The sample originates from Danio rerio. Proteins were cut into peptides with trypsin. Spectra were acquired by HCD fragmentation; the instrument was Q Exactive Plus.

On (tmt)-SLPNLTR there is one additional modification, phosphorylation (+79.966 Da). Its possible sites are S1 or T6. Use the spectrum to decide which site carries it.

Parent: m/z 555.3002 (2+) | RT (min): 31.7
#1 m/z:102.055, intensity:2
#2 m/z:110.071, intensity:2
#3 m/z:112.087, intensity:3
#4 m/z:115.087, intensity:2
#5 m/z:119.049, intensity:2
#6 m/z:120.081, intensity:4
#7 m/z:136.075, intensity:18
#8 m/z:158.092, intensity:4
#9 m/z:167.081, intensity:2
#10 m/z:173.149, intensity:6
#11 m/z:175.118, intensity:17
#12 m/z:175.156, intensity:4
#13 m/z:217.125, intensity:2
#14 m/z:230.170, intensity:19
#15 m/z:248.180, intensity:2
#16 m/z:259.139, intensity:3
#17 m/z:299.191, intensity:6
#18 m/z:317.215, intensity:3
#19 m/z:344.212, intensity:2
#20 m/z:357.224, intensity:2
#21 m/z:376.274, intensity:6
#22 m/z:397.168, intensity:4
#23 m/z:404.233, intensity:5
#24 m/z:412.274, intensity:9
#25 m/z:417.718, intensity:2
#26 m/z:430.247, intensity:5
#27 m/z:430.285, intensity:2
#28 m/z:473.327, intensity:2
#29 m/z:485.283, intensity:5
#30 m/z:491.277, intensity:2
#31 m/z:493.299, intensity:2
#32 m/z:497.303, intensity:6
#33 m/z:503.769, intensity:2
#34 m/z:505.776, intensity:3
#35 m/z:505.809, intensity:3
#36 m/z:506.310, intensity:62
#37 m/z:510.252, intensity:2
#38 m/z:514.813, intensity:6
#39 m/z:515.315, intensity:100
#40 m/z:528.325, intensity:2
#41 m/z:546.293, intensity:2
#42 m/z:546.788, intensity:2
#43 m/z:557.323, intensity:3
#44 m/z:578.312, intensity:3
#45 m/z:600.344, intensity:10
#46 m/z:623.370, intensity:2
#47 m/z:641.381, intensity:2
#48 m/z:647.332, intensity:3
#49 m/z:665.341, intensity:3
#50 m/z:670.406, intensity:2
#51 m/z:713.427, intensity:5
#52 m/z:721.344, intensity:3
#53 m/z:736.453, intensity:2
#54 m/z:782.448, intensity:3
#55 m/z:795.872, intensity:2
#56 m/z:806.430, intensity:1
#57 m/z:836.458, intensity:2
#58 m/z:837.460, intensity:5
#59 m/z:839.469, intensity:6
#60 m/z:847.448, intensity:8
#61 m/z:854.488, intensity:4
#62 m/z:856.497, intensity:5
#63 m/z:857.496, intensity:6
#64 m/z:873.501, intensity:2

The position is S1, as in (tmt)-S(ph)LPNLTR. There is a fit between b1 at 397.168, y5 at 600.344 and y6 at 713.427 and S1, and none between b1 at 397.168, y5 at 600.344 and y6 at 713.427 and T6.

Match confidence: 99%
Ions assigned: 506.31 prec-H3PO4(2+); 230.17 tag ion; 175.12 y1; 600.34 y5; 412.27 b2-H3PO4; 713.43 y6; 485.28 y4-H2O; 397.17 b1; 158.09 y1-NH3; 721.34 b4; 112.09 immonium R-NH3; 259.14 y2-NH3; 623.37 b4-H3PO4; 546.29 prec-H2O(2+); 546.79 prec-NH3(2+); 510.25 b2; 736.45 b5-H3PO4